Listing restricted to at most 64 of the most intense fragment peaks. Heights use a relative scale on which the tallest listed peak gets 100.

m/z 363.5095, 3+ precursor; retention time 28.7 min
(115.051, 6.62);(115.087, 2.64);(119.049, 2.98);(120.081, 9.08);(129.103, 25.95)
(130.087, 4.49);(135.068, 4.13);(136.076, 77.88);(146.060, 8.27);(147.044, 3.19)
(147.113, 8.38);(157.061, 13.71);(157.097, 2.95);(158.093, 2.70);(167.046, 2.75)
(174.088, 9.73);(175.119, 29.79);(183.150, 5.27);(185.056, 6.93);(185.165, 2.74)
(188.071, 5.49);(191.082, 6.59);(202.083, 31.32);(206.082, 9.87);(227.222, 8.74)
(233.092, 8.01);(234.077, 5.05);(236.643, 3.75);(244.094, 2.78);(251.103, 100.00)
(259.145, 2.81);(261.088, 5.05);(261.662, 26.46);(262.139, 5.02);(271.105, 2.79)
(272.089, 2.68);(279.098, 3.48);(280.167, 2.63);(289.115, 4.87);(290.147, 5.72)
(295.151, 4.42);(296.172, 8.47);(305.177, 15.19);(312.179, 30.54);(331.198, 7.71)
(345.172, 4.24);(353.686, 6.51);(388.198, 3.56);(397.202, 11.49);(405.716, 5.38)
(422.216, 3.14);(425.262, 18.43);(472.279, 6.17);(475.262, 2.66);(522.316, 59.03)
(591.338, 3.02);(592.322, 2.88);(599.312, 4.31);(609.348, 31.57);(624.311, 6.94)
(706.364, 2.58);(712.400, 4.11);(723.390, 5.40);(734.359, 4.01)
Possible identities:
#1 DYSNSPLHR, high, 99%
Mods: none
Formula: C46H69N15O16
Error: +1.8 ppm
Matched intensity: 69%
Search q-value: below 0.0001
Observed mass: 1087.507 Da
Residues whose order the peaks leave open: D1-Y2
Annotated peaks:
Imm-Y 136.076
y1-NH3+ 158.093
int. SN-CO 174.088
y1+ 175.119
int. SN 202.083
a2+ 251.103
b2-H2O+ 261.088
y4++ 261.662
int. SNS-H2O 271.105
b2+ 279.098
int. SNS 289.115
y2-NH3+ 295.151
y5-H2O++ 296.172
y5++ 305.177
y2+ 312.179
y6-NH3++ 353.686
y7-NH3++ 397.202
y7++ 405.716
y3+ 425.262
y4+ 522.316
y5-H2O+ 591.338
y5-NH3+ 592.322
y5+ 609.348
y6-NH3+ 706.364
y6+ 723.390

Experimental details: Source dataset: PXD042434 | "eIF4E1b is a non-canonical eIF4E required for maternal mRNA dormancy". The biological material was derived from Danio rerio. The sample was digested using trypsin. Fragmentation | HCD.